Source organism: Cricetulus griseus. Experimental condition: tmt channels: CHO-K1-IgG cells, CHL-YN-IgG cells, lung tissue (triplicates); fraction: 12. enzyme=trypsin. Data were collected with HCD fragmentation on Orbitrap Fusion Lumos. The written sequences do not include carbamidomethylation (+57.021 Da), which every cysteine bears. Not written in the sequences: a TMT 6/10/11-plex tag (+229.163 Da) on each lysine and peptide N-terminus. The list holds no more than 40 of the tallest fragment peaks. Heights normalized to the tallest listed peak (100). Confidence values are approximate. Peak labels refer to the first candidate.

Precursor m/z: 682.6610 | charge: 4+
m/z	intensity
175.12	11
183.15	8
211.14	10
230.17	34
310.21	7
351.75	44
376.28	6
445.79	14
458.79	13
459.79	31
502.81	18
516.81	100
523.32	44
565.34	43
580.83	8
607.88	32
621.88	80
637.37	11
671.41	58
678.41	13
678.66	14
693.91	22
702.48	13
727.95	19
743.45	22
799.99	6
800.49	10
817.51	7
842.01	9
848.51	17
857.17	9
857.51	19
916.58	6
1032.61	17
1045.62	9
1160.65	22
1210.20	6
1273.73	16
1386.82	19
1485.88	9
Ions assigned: 175.12 is y1 +R, 702.48 is y4 +KIG, 351.75 is y4++, 817.51 is y5 +D, 916.58 is y6 +V, 458.79 is y6++, 1045.62 is y7 +E, 523.32 is y7++, 1160.65 is y8 +D, 580.83 is y8++, 1273.73 is y9 +I, 637.37 is y9++, 1386.82 is y10 +L, 693.91 is y10++, 1485.88 is y11 +V, 743.45 is y11++, 799.99 is y12++ +L, 848.51 is y13++ +P, 459.79 is b4++, 1032.61 is b5 +N, 516.81 is b5++, 565.34 is b6++ +P, 621.88 is b7++ +L, 671.41 is b8++ +V, 727.95 is b9++ +L, 842.01 is b11++ +ID, 800.49 is y5-NH3, 678.41 is p-NH3++++, 183.15 is int(PL-CO), 211.14 is int(PL), 310.21 is int(PLV), 230.17 is whole tag, 678.66 is p-NH3++++ 13C
What it could be:
1. TKTENPLVLIDEVDKIGR - 0.99
Modifications: only the fixed ones | Elemental formula: C113[13C]12H214N27[15N]3O36 | Monoisotopic mass: 2726.6151 Da | Mass error: -0.1 ppm | Explained intensity: 88% | Bond coverage: 12 of 17 | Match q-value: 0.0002 | Taxon: Cricetulus griseus | Observed mass: 2726.615 Da | Residues the ladder does not order: T1-E4, K15-G17